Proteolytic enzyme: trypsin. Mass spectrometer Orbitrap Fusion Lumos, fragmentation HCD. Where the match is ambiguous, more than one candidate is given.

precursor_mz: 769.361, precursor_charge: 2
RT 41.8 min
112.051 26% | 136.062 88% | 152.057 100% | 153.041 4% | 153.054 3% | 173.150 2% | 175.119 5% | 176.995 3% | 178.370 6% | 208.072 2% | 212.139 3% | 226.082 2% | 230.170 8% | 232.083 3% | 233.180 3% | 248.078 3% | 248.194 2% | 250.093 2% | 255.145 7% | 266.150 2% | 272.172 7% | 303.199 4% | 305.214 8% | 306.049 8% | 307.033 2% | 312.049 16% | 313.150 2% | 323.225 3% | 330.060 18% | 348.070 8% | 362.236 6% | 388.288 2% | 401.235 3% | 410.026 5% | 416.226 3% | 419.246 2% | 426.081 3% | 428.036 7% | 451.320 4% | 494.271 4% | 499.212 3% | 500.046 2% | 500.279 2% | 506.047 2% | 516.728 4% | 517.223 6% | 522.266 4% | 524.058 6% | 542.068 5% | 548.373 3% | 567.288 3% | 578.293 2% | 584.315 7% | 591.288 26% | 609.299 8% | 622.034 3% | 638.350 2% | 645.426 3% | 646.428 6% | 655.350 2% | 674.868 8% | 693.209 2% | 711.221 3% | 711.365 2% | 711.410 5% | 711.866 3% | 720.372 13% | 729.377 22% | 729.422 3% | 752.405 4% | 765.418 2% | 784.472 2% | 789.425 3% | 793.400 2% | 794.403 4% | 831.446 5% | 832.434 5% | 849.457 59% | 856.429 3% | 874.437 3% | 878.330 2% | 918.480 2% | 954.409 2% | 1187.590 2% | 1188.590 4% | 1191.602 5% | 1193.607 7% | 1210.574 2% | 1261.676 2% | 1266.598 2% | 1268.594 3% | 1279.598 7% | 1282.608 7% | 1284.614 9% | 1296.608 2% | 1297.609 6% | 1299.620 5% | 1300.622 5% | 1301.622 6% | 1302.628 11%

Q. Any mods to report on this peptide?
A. Yes; a TMTpro tag on the N-terminus, carbamidomethylation on C2 and phosphorylation on S3.

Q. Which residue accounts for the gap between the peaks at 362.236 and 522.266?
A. The gap equals 160.030 and corresponds to cysteine (C) with carbamidomethylation, which has a residue mass of 160.031.

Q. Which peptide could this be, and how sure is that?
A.
#1 [+304.2071]-GC[+57.0215]S[+79.9663]PPAPAGSPR - 99%

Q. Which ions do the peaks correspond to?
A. y1 at 175.119, y2-NH3 at 255.145, internal PPA at 266.150, y2 at 272.172, cleaved tag at 305.214, internal PAGS at 313.150, b1 at 362.236, y4 at 416.226, a2 at 494.271, b2 at 522.266, y6-NH3 at 567.288, y6 at 584.315, b3-H3PO4 at 591.288, y7 at 655.350, parent-H3PO4(2+) at 720.372, y8 at 752.405, y9-H2O at 831.446, y9-NH3 at 832.434, y9 at 849.457, b6-H3PO4 at 856.429, y10-H3PO4 at 918.480, b6 at 954.409

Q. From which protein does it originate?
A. Protein FAM117A (Fam117a, Q7TNF9), residues 27 to 38.

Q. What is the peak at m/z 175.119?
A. At m/z 175.119: y1, corresponding to the last residue (R), charge 1+.

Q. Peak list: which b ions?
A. b1, b2 and b6.

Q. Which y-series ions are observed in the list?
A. y1, y2, y4, y6, y7, y8 and y9.